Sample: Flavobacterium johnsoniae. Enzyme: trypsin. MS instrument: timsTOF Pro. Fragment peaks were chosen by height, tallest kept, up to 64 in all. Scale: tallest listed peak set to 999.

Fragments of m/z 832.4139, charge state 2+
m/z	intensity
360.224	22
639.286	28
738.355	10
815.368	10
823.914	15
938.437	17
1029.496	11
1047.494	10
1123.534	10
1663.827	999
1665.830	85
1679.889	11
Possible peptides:
- YRGFDVSGFFQGVGK (0.90)
PTMs: none | Chemical formula: C78H110N20O21 | Explained intensity: 89% | Bond coverage: 4 of 14 | Protein match: TonB-linked outer membrane protein, SusC/RagA family (SAMN05444388_102376, A0A1M5J463) | Residues: 937-951 | Precursor neutral mass: 1662.813 Da | Residues the ladder does not order: Y1-D5, S7-F9, F10-Q11, G12-K15
Identified fragments:
| m/z | ion |
|---|---|
| 360.224 | y4 |
| 639.286 | b5 |
| 738.355 | b6 |
| 823.914 | parent-NH3²⁺ |
| 1029.496 | b9 |
| 1123.534 | y11-NH3 |
| 1663.827 | parent |